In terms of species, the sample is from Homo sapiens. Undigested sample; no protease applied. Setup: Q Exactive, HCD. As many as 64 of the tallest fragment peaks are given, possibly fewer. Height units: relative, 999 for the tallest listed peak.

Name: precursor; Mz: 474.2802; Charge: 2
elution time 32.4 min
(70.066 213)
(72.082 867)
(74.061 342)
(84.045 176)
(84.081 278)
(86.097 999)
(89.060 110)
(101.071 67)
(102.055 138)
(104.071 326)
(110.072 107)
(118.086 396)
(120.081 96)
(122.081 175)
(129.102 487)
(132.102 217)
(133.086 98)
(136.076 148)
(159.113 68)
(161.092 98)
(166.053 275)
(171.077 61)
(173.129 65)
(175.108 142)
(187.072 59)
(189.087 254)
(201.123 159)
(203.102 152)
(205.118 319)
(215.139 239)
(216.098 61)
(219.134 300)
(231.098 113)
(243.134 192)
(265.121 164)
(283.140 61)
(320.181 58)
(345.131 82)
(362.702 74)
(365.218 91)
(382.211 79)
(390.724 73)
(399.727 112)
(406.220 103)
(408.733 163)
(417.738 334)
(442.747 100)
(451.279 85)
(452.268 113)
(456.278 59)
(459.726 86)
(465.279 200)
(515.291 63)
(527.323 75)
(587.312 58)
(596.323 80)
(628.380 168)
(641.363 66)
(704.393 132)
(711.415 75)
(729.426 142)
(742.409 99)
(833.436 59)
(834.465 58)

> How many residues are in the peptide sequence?
Its length is 8 residues.

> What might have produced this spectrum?
TERKITSL
ID confidence: 98%

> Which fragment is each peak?
74.061 -> a1, 84.045 -> imm(E-H2O), 84.081 -> imm(K-NH3), 86.097 -> imm(L/I), 102.055 -> imm(E), 132.102 -> y1, 201.123 -> y2-H2O, 203.102 -> a2, 219.134 -> y2, 231.098 -> b2, 320.181 -> y3, 365.218 -> b6²⁺, 399.727 -> b7-H2O²⁺, 408.733 -> b7²⁺, 465.279 -> precursor-H2O²⁺, 515.291 -> b4, 628.380 -> b5, 711.415 -> b6-H2O, 729.426 -> b6
Probably mixed in: LEKGVNTSV, charge 2, m/z 473.76; its peaks: 118.086 -> y1, 205.118 -> y2, 243.134 -> b2, 527.323 -> b5, 641.363 -> b6, 704.393 -> y7, 742.409 -> b7, 833.436 -> y8